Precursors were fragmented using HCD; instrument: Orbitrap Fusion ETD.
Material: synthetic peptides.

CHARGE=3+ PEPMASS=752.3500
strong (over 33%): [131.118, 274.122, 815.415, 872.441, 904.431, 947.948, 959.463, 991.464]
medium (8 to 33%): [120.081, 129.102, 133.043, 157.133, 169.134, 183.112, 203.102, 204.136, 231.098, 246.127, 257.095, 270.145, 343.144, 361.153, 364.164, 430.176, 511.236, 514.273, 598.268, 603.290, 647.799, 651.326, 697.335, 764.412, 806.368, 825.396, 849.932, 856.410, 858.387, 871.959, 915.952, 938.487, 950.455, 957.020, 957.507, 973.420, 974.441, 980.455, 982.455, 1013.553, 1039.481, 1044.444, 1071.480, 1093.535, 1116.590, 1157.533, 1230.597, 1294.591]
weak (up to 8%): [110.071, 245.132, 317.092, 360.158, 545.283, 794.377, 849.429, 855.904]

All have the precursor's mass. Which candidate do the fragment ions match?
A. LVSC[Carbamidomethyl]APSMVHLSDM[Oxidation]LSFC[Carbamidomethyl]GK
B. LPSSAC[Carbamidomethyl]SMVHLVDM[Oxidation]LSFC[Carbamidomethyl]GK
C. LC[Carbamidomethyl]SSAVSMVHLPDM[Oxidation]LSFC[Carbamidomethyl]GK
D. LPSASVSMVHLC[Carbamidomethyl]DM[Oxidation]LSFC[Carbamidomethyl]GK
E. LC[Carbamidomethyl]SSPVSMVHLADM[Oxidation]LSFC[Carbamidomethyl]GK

E fits best.

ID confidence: 0.99
Peak labels: 110.07 immonium H, 120.08 immonium F, 129.10 y1-H2O, 133.04 immonium C(cam), 204.14 y2, 246.13 a2, 274.12 b2, 343.14 b3-H2O, 361.15 b3, 364.16 y3, 430.18 b4-H2O, 511.24 y4, 514.27 int(PVSMV), 598.27 y5, 647.80 y11^2, 651.33 int(PVSMVH), 697.34 y12^2, 794.38 y7-CH4SO, 806.37 y14^2, 855.90 y15^2, 856.41 y15^2 isotope, 858.39 y7, 872.44 y16-CH4SO^2, 904.43 y16^2, 915.95 y17-CH4SO^2, 947.95 y17^2, 959.46 y18-CH4SO^2, 973.42 y8, 980.46 y9-CH4SO, 982.46 y18-H2O^2, 991.46 y18^2, 1039.48 y19-CH4SO^2, 1044.44 y9, 1071.48 y19^2, 1093.54 y10-CH4SO, 1157.53 y10, 1230.60 y11-CH4SO, 1294.59 y11